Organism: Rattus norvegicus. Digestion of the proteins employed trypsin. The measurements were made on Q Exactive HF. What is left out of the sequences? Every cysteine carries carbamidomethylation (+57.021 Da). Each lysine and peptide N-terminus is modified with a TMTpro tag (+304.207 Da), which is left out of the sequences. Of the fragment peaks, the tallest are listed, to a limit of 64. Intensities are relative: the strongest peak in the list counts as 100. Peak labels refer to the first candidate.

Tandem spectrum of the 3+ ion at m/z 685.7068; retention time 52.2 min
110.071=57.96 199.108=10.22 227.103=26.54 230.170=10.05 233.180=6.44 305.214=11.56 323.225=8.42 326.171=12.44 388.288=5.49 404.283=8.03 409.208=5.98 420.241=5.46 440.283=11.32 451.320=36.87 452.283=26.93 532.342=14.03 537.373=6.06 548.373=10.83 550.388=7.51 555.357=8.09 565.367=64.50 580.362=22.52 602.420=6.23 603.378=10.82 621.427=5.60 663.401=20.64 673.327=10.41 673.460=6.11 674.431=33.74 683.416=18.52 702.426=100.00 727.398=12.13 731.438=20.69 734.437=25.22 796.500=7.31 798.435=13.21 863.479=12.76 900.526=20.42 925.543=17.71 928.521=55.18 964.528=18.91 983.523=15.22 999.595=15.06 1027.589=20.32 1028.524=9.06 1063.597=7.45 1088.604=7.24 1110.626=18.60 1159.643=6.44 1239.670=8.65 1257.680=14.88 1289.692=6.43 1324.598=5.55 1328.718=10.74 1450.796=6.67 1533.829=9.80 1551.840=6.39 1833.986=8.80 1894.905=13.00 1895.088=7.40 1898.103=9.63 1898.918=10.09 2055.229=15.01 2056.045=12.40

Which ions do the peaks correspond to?
* 702.426 = b3
* 565.367 = b2
* 110.071 = H immonium
* 928.521 = b5
* 451.320 = y1
* 674.431 = a3
* 452.283 = b1
* 227.103 = int(PE)
* 734.437 = y4-CH4SO
* 580.362 = y2
* 663.401 = y3-CH4SO
* 900.526 = a5
* 1027.589 = b6
* 964.528 = y6-CH4SO
* 1110.626 = b7-H2O
* 999.595 = a6
* 1257.680 = b8
* 798.435 = y4
* 863.479 = y5-CH4SO
* 326.171 = int(PEV)
* 727.398 = y3
* 305.214 = intact tag
* 1328.718 = b9
* 199.108 = int(PE-CO)
* 1028.524 = y6
* 1239.670 = b8-H2O
* 1063.597 = y7-CH4SO
* 1289.692 = y9-CH4SO
* 537.373 = a2

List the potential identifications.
{"FLHPEVTEAM(+15.99)EK": "99%"}

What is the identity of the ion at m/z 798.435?
m/z 798.435 is labelled y4, which refers to the last 4 residues (AMEK), charge 1+.